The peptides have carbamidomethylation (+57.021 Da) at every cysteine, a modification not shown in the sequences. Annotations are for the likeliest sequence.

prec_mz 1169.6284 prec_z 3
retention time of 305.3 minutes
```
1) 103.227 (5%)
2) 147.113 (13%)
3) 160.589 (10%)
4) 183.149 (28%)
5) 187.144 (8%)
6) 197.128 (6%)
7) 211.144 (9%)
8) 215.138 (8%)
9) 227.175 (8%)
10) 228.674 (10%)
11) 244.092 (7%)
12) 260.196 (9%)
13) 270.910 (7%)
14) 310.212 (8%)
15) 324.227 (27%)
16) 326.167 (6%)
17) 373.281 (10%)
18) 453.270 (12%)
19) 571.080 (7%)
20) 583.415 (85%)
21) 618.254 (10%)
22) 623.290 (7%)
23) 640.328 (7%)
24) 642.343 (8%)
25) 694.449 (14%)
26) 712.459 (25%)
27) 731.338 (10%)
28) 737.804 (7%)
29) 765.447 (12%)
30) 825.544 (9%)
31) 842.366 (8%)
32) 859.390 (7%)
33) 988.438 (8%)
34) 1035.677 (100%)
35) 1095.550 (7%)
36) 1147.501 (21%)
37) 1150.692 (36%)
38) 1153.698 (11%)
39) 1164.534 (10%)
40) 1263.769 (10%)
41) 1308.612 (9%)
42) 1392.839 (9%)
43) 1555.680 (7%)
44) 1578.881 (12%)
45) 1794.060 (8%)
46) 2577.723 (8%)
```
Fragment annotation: [(147.113, "y1"), (260.196, "y2"), (373.281, "y3"), (187.144, "y3^2+"), (583.415, "y5"), (712.459, "y6"), (825.544, "y7"), (1035.677, "y9"), (1150.692, "y10"), (1392.839, "y12"), (1578.881, "y14"), (215.138, "b2"), (618.254, "b5"), (731.338, "b6"), (859.390, "b7"), (1164.534, "b10"), (694.449, "y6-18"), (197.128, "b2-18"), (326.167, "b3-18"), (842.366, "b7-17"), (988.438, "b8-18"), (1147.501, "b10-17"), (183.149, "int. PI-28"), (211.144, "int. PI"), (227.175, "int. LL"), (244.092, "int. EN"), (310.212, "int. PVL"), (324.227, "int. PIL"), (453.270, "int. PILE")]
Leading candidate: TLENCIQFGTPVLLENVGEELDPILEPLLLK, very high, 99%
Formula: C159H260N36O50S | Precursor error: +0.1 ppm | Protein match: Dynein axonemal heavy chain 7 (DNAH7, Q8WXX0) | Organism: Homo sapiens | Observed mass: 3505.863 Da | Order not fixed by the main ion series: T1-L2, E3-C5, F8-T10, P11-V17, G18-E19, E20-L21, P23-I24, P27-L28

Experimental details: Species of origin: Homo sapiens. Recorded for this sample: material: ejaculated spermatozoa. For digestion, trypsin was used. Acquired with HCD fragmentation.